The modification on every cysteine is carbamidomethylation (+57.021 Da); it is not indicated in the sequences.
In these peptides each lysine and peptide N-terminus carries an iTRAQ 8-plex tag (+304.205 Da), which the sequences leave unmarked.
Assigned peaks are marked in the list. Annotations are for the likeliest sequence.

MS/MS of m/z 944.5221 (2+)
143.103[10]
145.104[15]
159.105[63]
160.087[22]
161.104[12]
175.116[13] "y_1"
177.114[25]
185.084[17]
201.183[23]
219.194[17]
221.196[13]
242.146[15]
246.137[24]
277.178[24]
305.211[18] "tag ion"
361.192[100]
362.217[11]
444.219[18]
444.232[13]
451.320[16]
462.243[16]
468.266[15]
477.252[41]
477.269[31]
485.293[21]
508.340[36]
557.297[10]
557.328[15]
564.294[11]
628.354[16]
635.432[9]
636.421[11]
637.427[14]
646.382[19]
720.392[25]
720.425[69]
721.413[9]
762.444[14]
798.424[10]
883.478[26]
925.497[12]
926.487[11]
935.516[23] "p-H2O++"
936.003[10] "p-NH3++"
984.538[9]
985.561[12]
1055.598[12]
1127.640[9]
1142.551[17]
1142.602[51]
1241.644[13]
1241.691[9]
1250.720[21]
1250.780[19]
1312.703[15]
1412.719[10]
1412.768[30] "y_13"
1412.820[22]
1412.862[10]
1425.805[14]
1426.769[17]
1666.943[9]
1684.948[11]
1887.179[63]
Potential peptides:
#1 GNSVVTVEALEPVNR (confidence 60%)
#2 SPSLAHRSTVSATNR (confidence 10%)
The fragments do not clearly separate these candidates.
Neutral mass: 1887.030 Da

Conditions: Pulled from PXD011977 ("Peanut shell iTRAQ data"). Organism of origin: Arachis hypogaea. Experimental condition: run type: fraction series; material: shell; extract: high-pH reversed-phase peptide fraction; itraq channels: mixed treatment conditions. Peptides were produced with trypsin as the protease. The spectra were recorded on TripleTOF 5600.